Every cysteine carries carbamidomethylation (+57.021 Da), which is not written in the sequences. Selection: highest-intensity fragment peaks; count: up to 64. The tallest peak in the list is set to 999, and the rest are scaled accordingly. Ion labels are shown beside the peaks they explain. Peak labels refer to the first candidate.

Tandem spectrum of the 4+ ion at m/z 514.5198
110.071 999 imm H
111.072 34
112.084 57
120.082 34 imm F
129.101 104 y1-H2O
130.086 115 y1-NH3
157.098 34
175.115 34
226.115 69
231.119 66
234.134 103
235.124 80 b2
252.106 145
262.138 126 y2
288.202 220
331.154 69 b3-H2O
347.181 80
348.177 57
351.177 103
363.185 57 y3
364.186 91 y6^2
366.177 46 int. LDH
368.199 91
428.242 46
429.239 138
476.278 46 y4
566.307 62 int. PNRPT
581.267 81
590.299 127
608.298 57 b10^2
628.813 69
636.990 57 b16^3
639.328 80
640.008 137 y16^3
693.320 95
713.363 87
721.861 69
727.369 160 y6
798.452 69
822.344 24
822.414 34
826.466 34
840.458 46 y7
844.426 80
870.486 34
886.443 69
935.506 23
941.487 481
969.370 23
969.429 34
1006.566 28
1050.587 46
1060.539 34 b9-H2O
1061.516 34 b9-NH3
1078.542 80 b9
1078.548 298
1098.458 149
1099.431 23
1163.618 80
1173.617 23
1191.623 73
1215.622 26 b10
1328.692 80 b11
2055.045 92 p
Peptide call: HPNRPTFLDHIHNITDK
Reliability: confident
Modifications: none
Formula: C91H139N29O26
Precursor neutral mass: 2054.050 Da
Stretches of unproven order: N3-D9, H12-N13

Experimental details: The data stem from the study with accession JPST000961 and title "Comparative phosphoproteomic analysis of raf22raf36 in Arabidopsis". Origin (species): Arabidopsis thaliana. Cleaved with trypsin. The mass spectrometer used for acquisition was TripleTOF 5600.